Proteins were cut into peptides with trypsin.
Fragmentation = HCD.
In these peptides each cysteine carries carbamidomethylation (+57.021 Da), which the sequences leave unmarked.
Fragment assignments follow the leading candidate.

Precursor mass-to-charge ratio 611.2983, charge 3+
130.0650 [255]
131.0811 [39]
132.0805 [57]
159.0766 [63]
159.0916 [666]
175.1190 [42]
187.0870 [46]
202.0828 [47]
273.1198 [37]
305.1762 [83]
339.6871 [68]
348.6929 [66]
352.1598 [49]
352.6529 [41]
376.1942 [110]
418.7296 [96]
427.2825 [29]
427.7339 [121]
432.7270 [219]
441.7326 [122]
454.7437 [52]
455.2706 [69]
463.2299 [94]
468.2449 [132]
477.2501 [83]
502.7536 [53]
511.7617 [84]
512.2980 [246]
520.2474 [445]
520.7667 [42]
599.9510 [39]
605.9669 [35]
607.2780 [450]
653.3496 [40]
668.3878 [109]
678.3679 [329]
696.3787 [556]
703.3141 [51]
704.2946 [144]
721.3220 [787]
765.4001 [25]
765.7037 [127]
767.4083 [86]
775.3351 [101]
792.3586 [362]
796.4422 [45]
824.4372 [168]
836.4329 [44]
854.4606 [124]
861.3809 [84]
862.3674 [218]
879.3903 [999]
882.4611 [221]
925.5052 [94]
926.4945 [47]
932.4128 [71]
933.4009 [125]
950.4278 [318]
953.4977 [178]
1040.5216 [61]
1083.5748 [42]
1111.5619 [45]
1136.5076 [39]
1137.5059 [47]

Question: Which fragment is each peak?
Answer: y1 at 175.1190 | y4 at 376.1942 | y5 at 463.2299 | y6 at 520.2474 | y7 at 607.2780 | y8 at 721.3220 | y9 at 792.3586 | y10 at 879.3903 | y11 at 950.4278 | y12 at 1136.5076 | b5 at 455.2706 | b6 at 512.2980 | b7++ at 305.1762 | b8 at 696.3787 | b8++ at 348.6929 | b9 at 882.4611 | b9++ at 441.7326 | b10 at 953.4977 | b10++ at 477.2501 | b11 at 1040.5216 | b11++ at 520.7667 | b12 at 1111.5619 | y8-H2O at 703.3141 | y8-NH3 at 704.2946 | y8-H2O++ at 352.1598 | y8-NH3++ at 352.6529 | y9-NH3 at 775.3351 | y10-H2O at 861.3809 | y10-NH3 at 862.3674 | y11-H2O at 932.4128 | y11-NH3 at 933.4009 | b8-H2O at 678.3679 | b8-H2O++ at 339.6871 | b9-H2O++ at 432.7270 | b10-H2O++ at 468.2449 | b11-H2O++ at 511.7617 | a8 at 668.3878 | a9 at 854.4606 | a10 at 925.5052 | a12 at 1083.5748 | internal-AS-CO at 131.0811 | internal-AS at 159.0766 | internal-NS at 202.0828 | internal-SAN at 273.1198 | imm W at 159.0916 | y12 isotope at 1137.5059

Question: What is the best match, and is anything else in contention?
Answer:
- GR[Methyl]GGLGPSWASANSGSGGSR (high, 99%)

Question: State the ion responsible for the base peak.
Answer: At m/z 879.3903 the ion is y10, which denotes the last 10 residues (SANSGSGGSR), charge 1+.